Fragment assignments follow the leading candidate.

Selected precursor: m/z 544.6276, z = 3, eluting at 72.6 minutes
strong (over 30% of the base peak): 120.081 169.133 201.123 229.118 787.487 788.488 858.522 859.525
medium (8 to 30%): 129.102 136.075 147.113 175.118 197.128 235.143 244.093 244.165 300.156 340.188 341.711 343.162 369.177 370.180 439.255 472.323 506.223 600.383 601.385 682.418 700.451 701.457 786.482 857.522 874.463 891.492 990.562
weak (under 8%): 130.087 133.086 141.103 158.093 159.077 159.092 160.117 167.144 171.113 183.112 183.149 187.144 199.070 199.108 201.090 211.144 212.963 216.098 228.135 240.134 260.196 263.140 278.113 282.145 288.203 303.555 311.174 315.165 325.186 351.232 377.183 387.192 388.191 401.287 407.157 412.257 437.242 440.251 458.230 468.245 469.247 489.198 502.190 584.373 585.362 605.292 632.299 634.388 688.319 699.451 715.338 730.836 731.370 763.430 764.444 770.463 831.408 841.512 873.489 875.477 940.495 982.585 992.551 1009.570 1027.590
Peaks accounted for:
y1: 147.113
y2: 244.165
y5: 585.362
y6: 682.418
y6^2: 341.711
y9: 1027.590
b2: 263.140
b3: 377.183
b4: 506.223
b5: 605.292
y1-18: 129.102
y1-17: 130.087
y9-18: 1009.570
b4-17: 489.198
a2: 235.143
immonium F: 120.081
immonium Y: 136.075
First choice: VYNEVPTFPLEVPK
Confidence in the match: almost certain, 99%
Mods: none | Calculated monoisotopic mass: 1630.8607 Da | Precursor error: +0.2 ppm | Cleavages seen: 8 of 13 | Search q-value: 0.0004 | Protein: DnaJ heat shock protein family (Hsp40) member C13 (DNAJC13, A0AAA9SZH0) | Organism: Bos taurus | Residues whose order the peaks leave open: V1-Y2, P6-F8, L10-V12
Another precursor seems to contribute: DLASVQALLR (2+, m/z 543.32): y1 175.118, b2 229.118, y2 288.203, b3 300.156, y3 401.287, y4 472.323, y5 600.383, y6 699.451, y7 786.482, y8 857.522

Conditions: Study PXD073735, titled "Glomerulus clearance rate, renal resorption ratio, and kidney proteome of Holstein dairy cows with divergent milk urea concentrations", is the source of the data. The origin of the sample is Bos taurus. The sample: strain: German Holstein; material: kidney cortex and medulla; medium: total mixed ration, 15% crude protein. Digestion: trypsin. The peptides were measured on Q Exactive HF.